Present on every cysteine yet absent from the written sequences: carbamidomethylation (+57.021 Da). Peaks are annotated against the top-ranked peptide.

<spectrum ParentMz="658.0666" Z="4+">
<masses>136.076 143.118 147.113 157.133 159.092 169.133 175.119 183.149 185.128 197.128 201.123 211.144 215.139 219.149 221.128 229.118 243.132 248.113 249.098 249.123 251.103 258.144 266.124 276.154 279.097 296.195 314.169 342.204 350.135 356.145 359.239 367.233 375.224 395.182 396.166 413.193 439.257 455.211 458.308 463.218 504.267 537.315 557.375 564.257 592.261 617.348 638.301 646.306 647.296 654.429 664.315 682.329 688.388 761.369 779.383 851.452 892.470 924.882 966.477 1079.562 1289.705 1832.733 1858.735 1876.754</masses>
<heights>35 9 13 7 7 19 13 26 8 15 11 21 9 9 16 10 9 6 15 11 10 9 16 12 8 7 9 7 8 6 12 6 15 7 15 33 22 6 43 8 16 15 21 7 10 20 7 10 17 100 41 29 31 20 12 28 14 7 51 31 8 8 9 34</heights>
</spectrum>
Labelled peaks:
175.119 y1 +R
359.239 y3 +AI
458.308 y4 +V
557.375 y5 +V
654.429 y6 +P
249.123 b2 +TF
1876.754 b17
1858.735 b17-H2O
221.128 a2
296.195 int. VPV
367.233 int. PVVA
Best candidate: TFSHELSDFGLESTTGEVPVVAIR plus a calcium ion in place of two protons (+37.947 Da), site not determined
Confidence: 0.40
Precursor neutral mass: 2628.237 Da

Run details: The sample is from Mus musculus. Conditions of this sample: strain: NOD; material: pancreatic islets. Peptides were produced with trypsin as the protease. Measurements were performed with timsTOF as the instrument. These are deconvoluted peaks, so an ion of higher charge, the precursor included, can appear at its 1+ m/z.